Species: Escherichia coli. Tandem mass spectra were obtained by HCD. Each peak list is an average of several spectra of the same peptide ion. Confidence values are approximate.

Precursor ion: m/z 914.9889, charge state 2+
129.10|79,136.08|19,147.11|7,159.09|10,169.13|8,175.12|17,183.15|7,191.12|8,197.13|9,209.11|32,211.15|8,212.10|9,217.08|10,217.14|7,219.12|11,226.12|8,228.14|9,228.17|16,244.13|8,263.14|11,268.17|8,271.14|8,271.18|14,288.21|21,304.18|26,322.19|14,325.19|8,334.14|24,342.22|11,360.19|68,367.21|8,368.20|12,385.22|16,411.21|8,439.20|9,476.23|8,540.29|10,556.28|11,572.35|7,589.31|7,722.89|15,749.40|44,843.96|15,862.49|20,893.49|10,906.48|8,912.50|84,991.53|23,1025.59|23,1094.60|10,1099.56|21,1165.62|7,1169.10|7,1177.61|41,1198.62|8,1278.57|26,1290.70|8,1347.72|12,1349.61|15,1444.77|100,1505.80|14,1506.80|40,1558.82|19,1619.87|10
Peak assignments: 175.12 is y1 +R; 749.40 is y7; 862.49 is y8 +L; 991.53 is y9 +E; 1290.70 is y11 +LW; 1347.72 is y12 +G; 1444.77 is y13 +P; 722.89 is y13++; 1558.82 is y14 +N; 843.96 is y15++ +K; 271.18 is b2 +[Carbamyl]-VK; 385.22 is b3 +N; 367.21 is b3-H2O; 368.20 is b3-NH3; 906.48 is prec-NH3++; 268.17 is int(PGL); 159.09 is imm W
Shortlist:
- [Carbamyl]-VKNPGLWELPFGTTAR (prob. 0.95)
Modified residues: carbamylation on the N-terminus; Molecular formula: C84H129N23O23; Calculated mass: 1827.9632 Da; Backbone bonds with an ion: 9 of 15; Species: Escherichia coli; Order not shown by the fragments: L6-W7, P10-A15